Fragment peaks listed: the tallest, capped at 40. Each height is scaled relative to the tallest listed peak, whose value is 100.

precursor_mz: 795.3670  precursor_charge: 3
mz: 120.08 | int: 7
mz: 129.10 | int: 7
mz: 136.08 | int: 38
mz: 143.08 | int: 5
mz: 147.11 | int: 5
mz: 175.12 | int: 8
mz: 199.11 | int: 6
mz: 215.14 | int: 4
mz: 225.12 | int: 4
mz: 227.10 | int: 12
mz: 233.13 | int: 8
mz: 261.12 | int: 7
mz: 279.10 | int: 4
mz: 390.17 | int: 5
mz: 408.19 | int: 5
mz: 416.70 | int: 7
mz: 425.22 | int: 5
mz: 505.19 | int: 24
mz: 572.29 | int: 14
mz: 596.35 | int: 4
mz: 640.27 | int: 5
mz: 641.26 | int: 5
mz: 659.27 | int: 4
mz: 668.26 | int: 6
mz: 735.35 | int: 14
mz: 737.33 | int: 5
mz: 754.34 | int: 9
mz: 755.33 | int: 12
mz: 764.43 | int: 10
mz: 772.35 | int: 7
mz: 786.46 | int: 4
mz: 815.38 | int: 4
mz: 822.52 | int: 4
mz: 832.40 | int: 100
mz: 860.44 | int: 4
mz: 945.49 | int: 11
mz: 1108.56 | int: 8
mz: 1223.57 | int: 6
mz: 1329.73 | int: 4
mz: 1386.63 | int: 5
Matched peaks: {"y1 +R": 175.12, "y3 +YS": 425.22, "y4 +F": 572.29, "y5 +Y": 735.35, "y6 +P": 832.40, "y6(2+)": 416.70, "y7 +L": 945.49, "y8 +Y": 1108.56, "y9 +D": 1223.57, "y10 +Y": 1386.63, "b2 +AA": 143.08, "b7": 659.27, "b8 +I": 772.35, "y3-NH3": 408.19, "y6-NH3": 815.38, "b7-H2O": 641.26, "b8-H2O": 754.34, "b8-NH3": 755.33, "internal PE-CO": 199.11, "internal PE": 227.10, "internal PY-CO": 233.13, "internal PY": 261.12, "internal YD": 279.10, "internal PEY": 390.17, "internal PEYD": 505.19, "internal PEYDY": 668.26, "immonium F": 120.08, "immonium Y": 136.08}
Matches: {"AAEEGNSIPEYDYLPYFYSR": 0.99}
Modified residues: none
Elemental formula: C110H150N24O36
Mass error: +6.2 ppm
Explained intensity: 85%
Observed mass: 2383.079 Da

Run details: Sample organism: Arabidopsis thaliana. Sample details: strain: Col-0; genotype: wild type; material: seedlings (cotyledons); treatment: none (no lincomycin); time: 6 days after sowing; extract: soluble protein fraction. Digested with trypsin. Tandem mass spectra were obtained on Q Exactive.